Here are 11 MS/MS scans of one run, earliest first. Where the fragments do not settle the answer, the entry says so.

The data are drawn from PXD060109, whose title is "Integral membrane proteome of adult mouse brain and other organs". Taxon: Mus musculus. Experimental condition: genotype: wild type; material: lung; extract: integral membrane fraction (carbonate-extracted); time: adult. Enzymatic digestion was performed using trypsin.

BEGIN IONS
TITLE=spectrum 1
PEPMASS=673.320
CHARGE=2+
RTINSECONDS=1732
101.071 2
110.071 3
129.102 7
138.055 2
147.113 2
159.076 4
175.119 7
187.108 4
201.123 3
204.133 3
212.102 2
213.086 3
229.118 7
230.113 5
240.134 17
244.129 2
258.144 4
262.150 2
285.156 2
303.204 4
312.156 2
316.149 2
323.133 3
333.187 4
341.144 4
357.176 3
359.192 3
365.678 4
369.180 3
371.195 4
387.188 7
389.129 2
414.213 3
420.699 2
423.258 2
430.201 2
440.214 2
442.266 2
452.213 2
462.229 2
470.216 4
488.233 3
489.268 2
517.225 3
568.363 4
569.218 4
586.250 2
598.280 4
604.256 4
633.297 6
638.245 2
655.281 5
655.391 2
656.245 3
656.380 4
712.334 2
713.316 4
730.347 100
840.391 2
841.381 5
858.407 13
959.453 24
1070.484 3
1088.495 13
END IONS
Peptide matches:
- ASVETQPGNEASR, 99%
Peak labels:
mz,ion
101.071,immonium Q
159.076,b2
175.119,y1
187.108,SV internal
201.123,VE-CO internal
212.102,TQ-H2O internal
229.118,VE internal
230.113,TQ internal
240.134,b3-H2O
258.144,b3
262.150,y2
316.149,SVE internal
333.187,y3
359.192,a4
365.678,y7^2+
369.180,b4-H2O
387.188,b4
420.699,y8-H2O^2+
462.229,y4
470.216,b5-H2O
488.233,b5
598.280,b6-H2O
633.297,y6
712.334,y7-H2O
713.316,y7-NH3
730.347,y7
840.391,y8-H2O
841.381,y8-NH3
858.407,y8
959.453,y9
1070.484,y10-H2O
1088.495,y10

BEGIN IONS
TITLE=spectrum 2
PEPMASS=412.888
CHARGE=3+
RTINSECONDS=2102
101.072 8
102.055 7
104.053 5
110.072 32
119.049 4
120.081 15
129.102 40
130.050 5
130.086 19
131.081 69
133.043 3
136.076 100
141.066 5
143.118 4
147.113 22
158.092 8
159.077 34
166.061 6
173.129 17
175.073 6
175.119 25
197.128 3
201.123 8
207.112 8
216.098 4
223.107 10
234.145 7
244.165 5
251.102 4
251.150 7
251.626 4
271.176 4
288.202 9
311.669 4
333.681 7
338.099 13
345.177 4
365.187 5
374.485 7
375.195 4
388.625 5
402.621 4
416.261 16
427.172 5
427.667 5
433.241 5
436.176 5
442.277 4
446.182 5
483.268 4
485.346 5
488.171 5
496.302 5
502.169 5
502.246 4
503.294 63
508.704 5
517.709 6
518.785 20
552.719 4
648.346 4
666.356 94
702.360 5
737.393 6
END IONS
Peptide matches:
- IHNAVTVHMSK, 90%
Peak labels:
mz,ion
104.053,immonium M
110.072,immonium H
129.102,y1-H2O
130.086,y1-NH3
147.113,y1
234.145,y2
251.150,b2
251.626,y4^2+
375.195,y10^3+
502.246,y4
702.360,y6

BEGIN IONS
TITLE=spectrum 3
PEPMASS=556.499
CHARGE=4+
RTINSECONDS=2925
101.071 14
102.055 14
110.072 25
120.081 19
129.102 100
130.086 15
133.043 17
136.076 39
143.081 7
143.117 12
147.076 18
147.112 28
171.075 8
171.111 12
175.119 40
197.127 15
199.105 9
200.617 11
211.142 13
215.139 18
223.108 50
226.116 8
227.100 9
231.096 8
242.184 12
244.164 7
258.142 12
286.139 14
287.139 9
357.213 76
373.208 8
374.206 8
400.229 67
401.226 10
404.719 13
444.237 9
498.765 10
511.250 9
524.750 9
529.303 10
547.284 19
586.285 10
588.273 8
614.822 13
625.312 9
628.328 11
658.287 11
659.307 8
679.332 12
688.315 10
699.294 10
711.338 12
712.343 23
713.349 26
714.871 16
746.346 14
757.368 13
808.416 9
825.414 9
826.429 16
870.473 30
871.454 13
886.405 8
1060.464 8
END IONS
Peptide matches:
- SYKDC(cam)VC(cam)HIKEDC(cam)QPQR, 90%
Peak labels:
mz,ion
101.071,immonium Q
102.055,immonium E
110.072,immonium H
133.043,immonium C(cam)
136.076,immonium Y
175.119,y1
200.617,y3^2+
223.108,a2
400.229,y3
511.250,y4-NH3
658.287,y15^3+
688.315,y5
1060.464,y8

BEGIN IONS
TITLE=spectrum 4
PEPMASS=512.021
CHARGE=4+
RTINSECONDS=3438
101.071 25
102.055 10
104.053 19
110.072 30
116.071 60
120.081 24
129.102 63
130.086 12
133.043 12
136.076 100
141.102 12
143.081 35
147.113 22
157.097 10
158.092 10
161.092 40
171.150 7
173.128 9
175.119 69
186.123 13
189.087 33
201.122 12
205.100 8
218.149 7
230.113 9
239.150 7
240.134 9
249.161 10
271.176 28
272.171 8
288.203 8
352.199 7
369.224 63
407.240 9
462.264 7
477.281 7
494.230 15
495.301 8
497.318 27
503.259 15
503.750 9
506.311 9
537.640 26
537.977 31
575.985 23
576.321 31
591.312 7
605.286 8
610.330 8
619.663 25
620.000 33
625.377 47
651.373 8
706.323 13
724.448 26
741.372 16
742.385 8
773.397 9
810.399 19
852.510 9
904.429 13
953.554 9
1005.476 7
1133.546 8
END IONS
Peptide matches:
- STMDARPAVYTQVQKPPR, 99%
Peak labels:
mz,ion
101.071,immonium Q
104.053,immonium M
136.076,immonium Y
158.092,y1-NH3
161.092,a2
175.119,y1
189.087,b2
230.113,TQ internal
249.161,y4^2+
272.171,y2
352.199,y3-NH3
369.224,y3
477.281,y8^2+
497.318,y4
537.640,y14^3+
537.977,y14^3+ M+1
575.985,y15^3+
576.321,y15^3+ M+1
619.663,y16^3+
620.000,y16^3+ M+1
625.377,y5
724.448,y6
852.510,y7
953.554,y8

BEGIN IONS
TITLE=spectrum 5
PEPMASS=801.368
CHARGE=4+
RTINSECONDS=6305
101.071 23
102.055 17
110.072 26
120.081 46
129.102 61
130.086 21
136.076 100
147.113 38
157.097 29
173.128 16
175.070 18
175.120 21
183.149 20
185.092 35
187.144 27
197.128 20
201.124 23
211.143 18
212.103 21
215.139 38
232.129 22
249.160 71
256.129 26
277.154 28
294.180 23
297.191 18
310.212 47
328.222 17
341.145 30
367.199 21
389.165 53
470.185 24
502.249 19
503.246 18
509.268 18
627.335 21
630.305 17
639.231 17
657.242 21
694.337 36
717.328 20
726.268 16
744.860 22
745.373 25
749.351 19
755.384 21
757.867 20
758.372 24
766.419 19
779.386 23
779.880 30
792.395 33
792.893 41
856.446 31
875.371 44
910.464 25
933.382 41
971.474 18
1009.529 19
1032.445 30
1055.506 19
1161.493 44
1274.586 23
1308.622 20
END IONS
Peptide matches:
- SSVDIQSPEGGDNSVPLSSIEQTPNEESSNV, 60%
- something unlisted, 40%
Peak labels:
mz,ion
101.071,immonium Q
102.055,immonium E
175.070,b2
232.129,y2
256.129,b3-H2O
389.165,b4
502.249,b5
630.305,b6
875.371,y8

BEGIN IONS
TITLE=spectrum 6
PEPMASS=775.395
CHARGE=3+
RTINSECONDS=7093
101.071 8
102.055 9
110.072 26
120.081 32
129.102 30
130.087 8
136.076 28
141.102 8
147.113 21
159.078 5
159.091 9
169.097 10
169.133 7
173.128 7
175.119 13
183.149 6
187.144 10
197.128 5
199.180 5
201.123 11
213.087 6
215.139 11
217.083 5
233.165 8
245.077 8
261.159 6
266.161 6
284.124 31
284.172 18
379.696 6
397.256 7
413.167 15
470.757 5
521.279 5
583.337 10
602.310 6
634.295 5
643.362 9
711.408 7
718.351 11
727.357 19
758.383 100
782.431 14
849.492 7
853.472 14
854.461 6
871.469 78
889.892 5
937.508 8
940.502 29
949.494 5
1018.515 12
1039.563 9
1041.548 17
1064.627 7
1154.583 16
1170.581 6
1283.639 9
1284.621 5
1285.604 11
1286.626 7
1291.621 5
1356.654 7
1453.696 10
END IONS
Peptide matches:
- RFPLEDIPADETSAAQWLHK, 99%
Peak labels:
mz,ion
101.071,immonium Q
102.055,immonium E
110.072,immonium H
120.081,immonium F
129.102,y1-H2O
130.087,y1-NH3
141.102,PA-CO internal
147.113,y1
159.078,SA internal
159.091,immonium W
169.097,PA internal
217.083,ED-CO internal
245.077,ED internal
266.161,y2-H2O
284.124,PAD internal
284.172,y2
379.696,b6^2+
397.256,y3
413.167,PADE internal
470.757,y8^2+
521.279,y9^2+
583.337,y4
643.362,b5
718.351,y13-H2O^2+
727.357,y13^2+
758.383,b6
782.431,y6
853.472,y7
871.469,b7
940.502,y8
1039.563,b9
1041.548,y9
1154.583,b10
1170.581,y10
1283.639,b11
1285.604,y11
1356.654,y12
1453.696,y13

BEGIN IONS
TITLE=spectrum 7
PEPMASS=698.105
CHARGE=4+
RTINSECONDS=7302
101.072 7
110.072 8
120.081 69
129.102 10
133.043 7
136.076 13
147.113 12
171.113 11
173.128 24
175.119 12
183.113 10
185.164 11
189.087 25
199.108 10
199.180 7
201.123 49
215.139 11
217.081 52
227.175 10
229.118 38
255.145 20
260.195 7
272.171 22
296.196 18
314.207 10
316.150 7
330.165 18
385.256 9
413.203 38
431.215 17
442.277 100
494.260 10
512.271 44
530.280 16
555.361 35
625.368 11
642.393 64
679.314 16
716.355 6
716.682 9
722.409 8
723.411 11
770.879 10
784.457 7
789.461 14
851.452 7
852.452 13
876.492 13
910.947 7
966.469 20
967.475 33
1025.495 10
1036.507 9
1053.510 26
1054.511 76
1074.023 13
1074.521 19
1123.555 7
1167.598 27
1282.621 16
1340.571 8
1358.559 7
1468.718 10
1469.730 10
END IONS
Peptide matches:
- SELTVIPTQGGTHPTFSC(cam)SFSLGLPR, 99%
Peak labels:
mz,ion
101.072,immonium Q
110.072,immonium H
120.081,immonium F
133.043,immonium C(cam)
171.113,LG internal
173.128,TV-CO internal
175.119,y1
183.113,TV-H2O internal
189.087,a2
199.108,PT internal
201.123,TV internal
215.139,LT internal
217.081,b2
255.145,y2-NH3
272.171,y2
296.196,LTV-H2O internal
314.207,LTV internal
330.165,b3
385.256,y3
413.203,b4-H2O
431.215,b4
442.277,y4
512.271,b5-H2O
530.280,b5
555.361,y5
642.393,y6
716.355,y20^3+
722.409,b7-H2O
789.461,y7
876.492,y8
910.947,y17^2+
1025.495,y19^2+
1074.023,y20^2+
1074.521,y20^2+ M+1
1123.555,y10
1167.598,b12-NH3
1468.718,y13
1469.730,y13 M+1

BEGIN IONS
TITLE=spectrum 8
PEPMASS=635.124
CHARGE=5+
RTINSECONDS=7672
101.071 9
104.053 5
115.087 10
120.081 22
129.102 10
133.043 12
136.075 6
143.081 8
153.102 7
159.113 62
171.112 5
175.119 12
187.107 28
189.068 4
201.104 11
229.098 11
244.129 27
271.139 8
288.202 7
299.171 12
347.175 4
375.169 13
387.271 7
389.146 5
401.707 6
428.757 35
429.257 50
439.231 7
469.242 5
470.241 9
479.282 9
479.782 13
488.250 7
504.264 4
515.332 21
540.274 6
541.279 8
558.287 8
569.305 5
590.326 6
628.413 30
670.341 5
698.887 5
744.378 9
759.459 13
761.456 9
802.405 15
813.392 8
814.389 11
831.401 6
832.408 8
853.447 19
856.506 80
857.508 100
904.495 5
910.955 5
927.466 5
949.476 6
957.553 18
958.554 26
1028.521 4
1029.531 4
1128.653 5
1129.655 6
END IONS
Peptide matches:
- AAQIGAHTLSGAC(cam)LDPAAFKELFPDWKEK, 90%
Peak labels:
mz,ion
101.071,immonium Q
115.087,a2
120.081,immonium F
129.102,y1-H2O
133.043,immonium C(cam)
143.081,b2
271.139,b3
401.707,y6^2+
504.264,b11^2+
569.305,y14^3+
590.326,y4
802.405,y6
853.447,y14^2+
910.955,y15^2+
949.476,y7
Likely interfering peptide: SVGMIAGGTGITPMLQVIR/3 at m/z 634.35, with y1 175.119, b2 187.107, b3 244.129, y2 288.202, b4 375.169, y3 387.271, b5 488.250, y5 628.413, b10 831.401, y7 856.506, y8 957.553

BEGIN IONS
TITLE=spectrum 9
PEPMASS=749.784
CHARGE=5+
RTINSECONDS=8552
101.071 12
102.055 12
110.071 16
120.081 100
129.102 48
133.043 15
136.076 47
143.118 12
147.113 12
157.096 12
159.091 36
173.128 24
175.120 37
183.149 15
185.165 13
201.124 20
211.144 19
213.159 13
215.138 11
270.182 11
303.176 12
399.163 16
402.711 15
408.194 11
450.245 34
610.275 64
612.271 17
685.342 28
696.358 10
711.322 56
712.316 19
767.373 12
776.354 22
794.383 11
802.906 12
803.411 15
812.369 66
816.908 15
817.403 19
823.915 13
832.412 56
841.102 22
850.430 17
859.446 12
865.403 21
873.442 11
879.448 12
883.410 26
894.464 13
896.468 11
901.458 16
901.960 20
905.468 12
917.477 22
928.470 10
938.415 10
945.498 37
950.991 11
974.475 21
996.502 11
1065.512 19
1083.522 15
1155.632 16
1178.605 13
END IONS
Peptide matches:
- LRDWNFLPLWMHSLKPWDNVISLATTC(cam)FQR, 99%
Peak labels:
mz,ion
101.071,immonium Q
110.071,immonium H
120.081,immonium F
133.043,immonium C(cam)
159.091,immonium W
173.128,SL-CO internal
175.120,y1
183.149,LP-CO internal
185.165,VI-CO internal
201.124,SL internal
211.144,LP internal
213.159,VI internal
303.176,y2
399.163,PWD internal
408.194,b6-NH3^2+
450.245,y3
610.275,y4
685.342,b5
696.358,y12-H2O^2+
711.322,y5
812.369,y6
817.403,b19^3+
832.412,b6
850.430,b20^3+
865.403,y7-H2O
883.410,y7
896.468,b14-H2O^2+
905.468,b14^2+
928.470,b7-NH3
945.498,b7
996.502,y8
1065.512,y9-H2O
1083.522,y9
1155.632,b9
1178.605,y10-H2O

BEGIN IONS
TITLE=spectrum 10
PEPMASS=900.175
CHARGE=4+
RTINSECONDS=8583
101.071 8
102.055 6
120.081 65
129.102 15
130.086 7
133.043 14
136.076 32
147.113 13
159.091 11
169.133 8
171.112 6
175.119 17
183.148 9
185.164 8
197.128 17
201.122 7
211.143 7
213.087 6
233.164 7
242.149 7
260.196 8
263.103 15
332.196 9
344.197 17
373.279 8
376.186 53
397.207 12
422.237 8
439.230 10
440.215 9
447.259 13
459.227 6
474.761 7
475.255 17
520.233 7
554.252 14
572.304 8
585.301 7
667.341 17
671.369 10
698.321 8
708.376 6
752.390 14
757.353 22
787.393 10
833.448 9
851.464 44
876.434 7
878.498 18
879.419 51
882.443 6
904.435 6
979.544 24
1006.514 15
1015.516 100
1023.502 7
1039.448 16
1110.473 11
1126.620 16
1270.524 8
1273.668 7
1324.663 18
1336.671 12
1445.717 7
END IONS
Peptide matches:
- TPPLGSAQVPLADC(cam)VLTFLAM(ox)EC(cam)AC(cam)PDIDTYR, 90%
Peak labels:
mz,ion
101.071,immonium Q
102.055,immonium E
120.081,immonium F
133.043,immonium C(cam)
136.076,immonium Y
171.112,a2
175.119,y1
332.196,FLA internal
397.207,PLAD internal
439.230,y3
440.215,y7^2+
520.233,y8^2+
554.252,y4
667.341,y5
752.390,b8
833.448,b9-H2O
851.464,b9
879.419,y7
1039.448,y8
1110.473,y9
1270.524,y10

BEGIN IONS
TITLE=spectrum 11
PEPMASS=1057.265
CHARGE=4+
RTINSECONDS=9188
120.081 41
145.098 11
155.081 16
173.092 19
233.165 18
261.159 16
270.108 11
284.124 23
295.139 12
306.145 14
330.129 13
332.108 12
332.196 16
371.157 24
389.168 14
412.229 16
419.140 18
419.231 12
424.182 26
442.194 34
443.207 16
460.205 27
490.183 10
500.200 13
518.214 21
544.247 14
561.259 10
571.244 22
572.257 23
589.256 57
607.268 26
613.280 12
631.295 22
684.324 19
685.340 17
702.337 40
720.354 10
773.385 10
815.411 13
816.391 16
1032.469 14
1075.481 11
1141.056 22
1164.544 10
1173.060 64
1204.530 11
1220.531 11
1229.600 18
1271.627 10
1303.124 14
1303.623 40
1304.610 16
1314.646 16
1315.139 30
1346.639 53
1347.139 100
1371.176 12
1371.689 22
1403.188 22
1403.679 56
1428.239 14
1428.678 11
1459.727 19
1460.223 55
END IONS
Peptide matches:
- ATESAFIASTDDVLISFLPLAHM(ox)FETVVEC(cam)VMLC(cam)HGAK, 90%
Peak labels:
mz,ion
120.081,immonium F
145.098,a2
155.081,b2-H2O
173.092,b2
233.165,FI-CO internal
261.159,FI internal
284.124,b3-H2O
306.145,SAF internal
330.129,DDV internal
332.108,TDD internal
332.196,AFI internal
371.157,b4-H2O
389.168,b4
412.229,y4
419.140,STDD internal
419.231,SAFI internal
442.194,b5-H2O
460.205,b5
572.257,y5
589.256,b6-H2O
607.268,b6
685.340,y6
702.337,b7-H2O
720.354,b7
773.385,b8-H2O
816.391,y7
1032.469,y17^2+
1075.481,y9
1141.056,y20-CH4SO^2+
1164.544,y20-NH3^2+
1173.060,y20^2+
1204.530,y10
1229.600,y21^2+
1303.124,y22^2+
1303.623,y22^2+ M+1
1314.646,y23-CH4SO^2+
1315.139,y23-CH4SO^2+ M+1
1346.639,y23^2+
1347.139,y23^2+ M+1
1371.176,y24-CH4SO^2+
1371.689,y24-CH4SO^2+ M+1
1403.188,y24^2+
1403.679,b14-H2O
1459.727,y25^2+
1460.223,y25^2+ M+1